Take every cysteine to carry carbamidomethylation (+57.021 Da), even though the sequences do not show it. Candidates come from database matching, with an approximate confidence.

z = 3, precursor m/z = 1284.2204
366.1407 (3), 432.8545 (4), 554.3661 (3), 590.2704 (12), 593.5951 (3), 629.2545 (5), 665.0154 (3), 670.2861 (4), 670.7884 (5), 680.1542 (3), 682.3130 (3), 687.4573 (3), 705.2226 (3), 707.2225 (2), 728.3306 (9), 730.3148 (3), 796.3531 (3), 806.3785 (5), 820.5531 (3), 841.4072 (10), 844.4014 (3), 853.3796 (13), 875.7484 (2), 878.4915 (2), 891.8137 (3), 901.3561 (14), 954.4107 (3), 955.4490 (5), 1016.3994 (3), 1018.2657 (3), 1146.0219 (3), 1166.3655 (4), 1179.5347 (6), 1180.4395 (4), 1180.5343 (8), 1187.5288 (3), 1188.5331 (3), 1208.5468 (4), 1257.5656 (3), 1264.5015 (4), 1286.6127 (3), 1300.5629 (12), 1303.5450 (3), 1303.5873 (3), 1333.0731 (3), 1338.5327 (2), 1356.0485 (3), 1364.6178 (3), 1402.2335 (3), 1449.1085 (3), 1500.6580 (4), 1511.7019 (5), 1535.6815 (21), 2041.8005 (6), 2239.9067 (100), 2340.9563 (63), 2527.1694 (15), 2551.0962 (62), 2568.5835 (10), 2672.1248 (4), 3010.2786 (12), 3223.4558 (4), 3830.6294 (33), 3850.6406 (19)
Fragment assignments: 682.3130 -> y6, 796.3531 -> y8, 853.3796 -> y9, 954.4107 -> y10, 1179.5347 -> y12, 590.2704 -> y12^2, 670.2861 -> y13^2, 1535.6815 -> y15, 2041.8005 -> y19, 2239.9067 -> y21, 2340.9563 -> y22, 2551.0962 -> y24, 1333.0731 -> y25^2, 3010.2786 -> y28, 629.2545 -> b5, 728.3306 -> b6, 841.4072 -> b7, 955.4490 -> b8, 1300.5629 -> b11, 2672.1248 -> b23, 3850.6406 -> prec, 670.7884 -> y13^2 13C, 1180.5343 -> y12 13C
Possible sequences: {"IECPEVLNCANPITPTGECCPVCPQTGGGDTSFGR": 0.90}
Elemental formula: C157H248N46O57S5
Calculated mass: 3849.6525 Da
Share of listed intensity explained: 67%
Bond coverage: 16 of 34
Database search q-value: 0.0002
Source protein: Collagen alpha-2(V) chain (Col5a2, Q3U962)
Residues: 73-107

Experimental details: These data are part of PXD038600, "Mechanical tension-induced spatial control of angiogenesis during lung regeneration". The origin of the sample is Mus musculus. Sample conditions: strain: C57BL/6; material: lung; extract: extracellular matrix. Enzyme used for proteolysis: trypsin. Measurements were performed with Q Exactive HF as the instrument.